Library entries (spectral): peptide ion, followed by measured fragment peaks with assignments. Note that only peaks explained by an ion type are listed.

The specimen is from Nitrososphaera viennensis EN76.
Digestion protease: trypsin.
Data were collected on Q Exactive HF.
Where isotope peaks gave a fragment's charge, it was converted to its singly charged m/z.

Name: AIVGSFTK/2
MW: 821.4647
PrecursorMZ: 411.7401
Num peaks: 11
60.045 2 imm. S
72.081 65 imm. V
86.097 82 imm. L/I
120.081 14 imm. F
129.102 2 y1-H2O
130.086 2 y1-NH3
157.134 100 a2
185.129 26 b2
248.160 3 y2
539.282 7 y5
638.352 11 y6
Match confidence: 0.98

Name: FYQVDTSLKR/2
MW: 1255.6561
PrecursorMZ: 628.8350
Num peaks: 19
101.071 44 imm. Q
120.081 50 imm. F
136.076 67 imm. Y
175.119 31 y1
283.144 93 a2
292.129 17 internal YQ
311.138 24 b2
416.297 4 y3
439.197 28 b3
464.763 26 y8-H2O^2+
503.329 8 y4
604.376 41 y5
719.403 79 y6
818.471 96 y7
928.521 9 y8-H2O
929.506 65 y8-NH3
946.530 100 y8
1109.592 26 y9
1256.660 19 parent
Match confidence: 0.99

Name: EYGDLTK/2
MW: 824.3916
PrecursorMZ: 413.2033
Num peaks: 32
74.061 3 imm. T
84.045 14 imm. E-H2O
84.081 19 imm. K-NH3
86.097 41 imm. L/I
101.108 4 imm. K
102.055 14 a1
129.102 44 y1-H2O
130.086 16 y1-NH3
136.076 67 imm. Y
145.061 2 internal GD-CO
147.113 38 y1
173.056 4 internal GD
187.144 2 internal LT-CO
201.123 3 internal DL-CO
215.139 4 internal LT
229.118 2 internal DL
230.150 9 y2-H2O
248.160 48 y2
258.145 3 y5-H2O^2+
265.118 32 a2
275.103 31 b2-H2O
286.139 10 internal GDL
332.124 4 b3-H2O
336.118 3 internal YGD
343.234 3 y3-H2O
361.244 31 y3
387.187 10 internal GDLT
447.151 10 b4-H2O
476.271 12 y4
515.283 12 y5-H2O
533.294 100 y5
696.355 10 y6
Match confidence: 0.99

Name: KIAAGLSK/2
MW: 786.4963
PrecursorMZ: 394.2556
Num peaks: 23
84.081 100 imm. K-NH3
86.097 13 imm. L/I
101.108 9 a1
129.102 82 y1-H2O
130.086 8 y1-NH3
147.113 12 y1
200.103 3 internal AAG
214.192 2 a2
216.134 6 y2-H2O
224.176 4 b2-H2O
225.160 2 b2-NH3
234.145 21 y2
242.187 3 b2
313.187 5 internal IAAG
404.250 8 y4
475.288 10 y5
526.373 2 a6
528.314 2 y6-H2O
546.324 57 y6
554.365 2 b6
641.397 2 b7
659.410 39 y7
787.503 21 parent
Match confidence: 0.99

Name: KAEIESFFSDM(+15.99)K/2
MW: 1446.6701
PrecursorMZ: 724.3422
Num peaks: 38
101.108 10 a1
120.081 10 imm. F
129.102 100 y1-H2O
130.086 11 y1-NH3
147.113 23 y1
183.113 8 b2-NH3
200.139 14 b2
230.150 20 y2-CH4SO
294.148 54 y2
311.171 13 b3-H2O
312.154 7 b3-NH3
329.181 19 b3
345.176 6 y3-CH4SO
409.174 8 y3
414.270 13 a4
432.208 9 y4-CH4SO
442.267 12 b4
496.205 19 y4
571.309 13 b5
579.277 9 y5-CH4SO
643.273 11 y5
658.339 6 b6
790.343 6 y6
805.408 15 b7
813.376 23 y7-CH4SO
877.377 22 y7
942.417 25 y8-CH4SO
952.471 11 b8
988.409 7 y8-H2O
1006.417 23 y8
1055.504 17 y9-CH4SO
1119.500 14 y9
1154.535 34 b10
1184.541 23 y10-CH4SO
1237.566 8 b11-CH4SO
1248.541 16 y10
1255.583 33 y11-CH4SO
1319.578 19 y11
Match confidence: 0.99